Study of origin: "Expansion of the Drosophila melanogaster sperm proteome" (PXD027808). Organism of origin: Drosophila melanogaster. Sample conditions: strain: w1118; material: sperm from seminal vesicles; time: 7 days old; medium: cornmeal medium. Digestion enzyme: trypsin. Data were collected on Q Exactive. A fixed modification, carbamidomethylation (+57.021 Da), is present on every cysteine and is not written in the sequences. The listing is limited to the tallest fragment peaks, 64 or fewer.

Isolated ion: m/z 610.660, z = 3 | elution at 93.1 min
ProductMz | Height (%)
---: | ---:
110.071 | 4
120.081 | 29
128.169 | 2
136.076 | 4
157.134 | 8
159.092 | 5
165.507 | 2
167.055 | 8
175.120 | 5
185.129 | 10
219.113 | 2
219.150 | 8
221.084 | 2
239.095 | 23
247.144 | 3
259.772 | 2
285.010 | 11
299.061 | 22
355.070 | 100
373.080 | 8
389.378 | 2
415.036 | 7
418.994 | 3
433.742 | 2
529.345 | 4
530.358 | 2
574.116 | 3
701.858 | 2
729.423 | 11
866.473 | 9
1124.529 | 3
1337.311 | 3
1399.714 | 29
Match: LAFVAEWFHAEAGIIR - fairly high
Modified residues: none; Molecular formula: C88H128N22O21; Cleavages seen: 6 of 15; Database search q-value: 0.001; Protein's organism: Drosophila melanogaster; Order taken from the database: L1-A2, F3-V4, A5-F8, A10-E11, A12-I15
Peak labels: {"immonium H": 110.071, "immonium F": 120.081, "a2": 157.134, "immonium W": 159.092, "y1": 175.120, "b2": 185.129, "y8^2": 433.742, "y5": 529.345, "y7": 729.423, "y8": 866.473, "y12": 1399.714}